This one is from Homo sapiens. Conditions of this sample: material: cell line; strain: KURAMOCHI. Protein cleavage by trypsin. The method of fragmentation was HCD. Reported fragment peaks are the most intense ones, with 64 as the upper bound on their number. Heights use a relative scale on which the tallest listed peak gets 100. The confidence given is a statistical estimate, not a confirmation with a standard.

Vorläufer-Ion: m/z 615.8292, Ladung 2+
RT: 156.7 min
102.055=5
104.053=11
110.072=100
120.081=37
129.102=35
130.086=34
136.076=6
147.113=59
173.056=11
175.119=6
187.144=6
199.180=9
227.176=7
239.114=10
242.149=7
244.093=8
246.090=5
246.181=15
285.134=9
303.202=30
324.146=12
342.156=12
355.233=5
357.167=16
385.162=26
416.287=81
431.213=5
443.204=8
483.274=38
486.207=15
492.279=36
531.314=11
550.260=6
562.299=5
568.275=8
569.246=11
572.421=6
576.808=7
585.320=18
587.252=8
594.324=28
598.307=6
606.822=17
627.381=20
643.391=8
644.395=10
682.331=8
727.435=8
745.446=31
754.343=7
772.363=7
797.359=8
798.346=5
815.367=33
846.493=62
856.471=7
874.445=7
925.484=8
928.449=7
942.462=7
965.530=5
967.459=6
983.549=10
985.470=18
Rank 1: [Carbamyl]-GFHTTIDIGVK [0.99]
Mods: carbamylation on the N-terminus
Formula: C55H87N15O17
Explained intensity: 74%
Bonds covered: 9 of 10
Source protein: Calponin-3 (CNN3, Q15417)
Organism: Homo sapiens
Neutral mass: 1229.644 Da
Stretches of unproven order: G1-F2
Identified fragments:
102.055=5 n/a
104.053=11 n/a
110.072=100 immonium H
120.081=37 immonium F
129.102=35 y1-H2O+
130.086=34 y1-NH3+
136.076=6 n/a
147.113=59 y1+
173.056=11 n/a
175.119=6 n/a
187.144=6 n/a
199.180=9 n/a
227.176=7 n/a
239.114=10 internal HT
242.149=7 n/a
244.093=8 n/a
246.090=5 n/a
246.181=15 y2+
285.134=9 internal FH
303.202=30 y3+
324.146=12 n/a
342.156=12 n/a
355.233=5 n/a
357.167=16 a3+
385.162=26 b3+
416.287=81 y4+
431.213=5 internal TTID
443.204=8 n/a
483.274=38 y9-H2O++
486.207=15 b4+
492.279=36 y9++
531.314=11 y5+
550.260=6 n/a
562.299=5 n/a
568.275=8 n/a
569.246=11 b5-H2O+
572.421=6 n/a
576.808=7 n/a
585.320=18 n/a
587.252=8 b5+
594.324=28 n/a
598.307=6 n/a
606.822=17 p-H2O++
627.381=20 n/a
643.391=8 n/a
644.395=10 y6+
682.331=8 b6-H2O+
727.435=8 y7-H2O+
745.446=31 y7+
754.343=7 n/a
772.363=7 n/a
797.359=8 b7-H2O+
798.346=5 n/a
815.367=33 b7+
846.493=62 y8+
856.471=7 n/a
874.445=7 n/a
925.484=8 n/a
928.449=7 b8+
942.462=7 n/a
965.530=5 y9-H2O+
967.459=6 b9-H2O+
983.549=10 y9+
985.470=18 b9+